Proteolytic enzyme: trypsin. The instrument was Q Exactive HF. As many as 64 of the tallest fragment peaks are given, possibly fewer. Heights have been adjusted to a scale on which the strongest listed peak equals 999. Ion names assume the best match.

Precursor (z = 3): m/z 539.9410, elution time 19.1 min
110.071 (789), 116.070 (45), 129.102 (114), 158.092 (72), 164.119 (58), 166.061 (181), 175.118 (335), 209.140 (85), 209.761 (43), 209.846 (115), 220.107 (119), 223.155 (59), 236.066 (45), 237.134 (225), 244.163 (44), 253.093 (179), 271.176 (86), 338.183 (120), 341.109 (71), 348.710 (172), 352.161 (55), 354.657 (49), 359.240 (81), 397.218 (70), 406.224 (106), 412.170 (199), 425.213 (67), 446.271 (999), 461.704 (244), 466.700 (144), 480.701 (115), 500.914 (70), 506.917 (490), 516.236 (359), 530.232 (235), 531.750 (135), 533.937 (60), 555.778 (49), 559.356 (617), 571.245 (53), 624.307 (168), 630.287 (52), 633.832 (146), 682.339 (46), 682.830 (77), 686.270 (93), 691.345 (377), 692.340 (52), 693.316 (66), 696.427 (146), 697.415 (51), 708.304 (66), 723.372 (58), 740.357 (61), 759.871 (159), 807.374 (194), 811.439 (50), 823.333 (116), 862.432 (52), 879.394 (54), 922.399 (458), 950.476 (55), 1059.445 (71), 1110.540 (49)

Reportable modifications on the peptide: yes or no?
Negative.

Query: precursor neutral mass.
The neutral mass is 1616.801 Da, from (m/z − 1.00728) × 3.

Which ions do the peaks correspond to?
imm H at 110.071, y1-NH3 at 158.092, y1 at 175.118, a2 at 209.140, b2 at 237.134, internal HD at 253.093, y2-NH3 at 271.176, internal HIS at 338.183, y6^2+ at 348.710, b3 at 352.161, y3 at 359.240, y7-H2O^2+ at 397.218, y7^2+ at 406.224, y4 at 446.271, b8^2+ at 461.704, y13^3+ at 506.917, b9^2+ at 530.232, precursor-H2O^3+ at 533.937, y10^2+ at 555.778, y5 at 559.356, b11^2+ at 630.287, y11^2+ at 633.832, y12-H2O^2+ at 682.339, y12-NH3^2+ at 682.830, y12^2+ at 691.345, b6 at 692.340, y13^2+ at 759.871, b7 at 807.374, y7 at 811.439, b8 at 922.399, b9 at 1059.445, y10 at 1110.540

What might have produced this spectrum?
VHDRPSDDHISALR
Posterior probability: 99%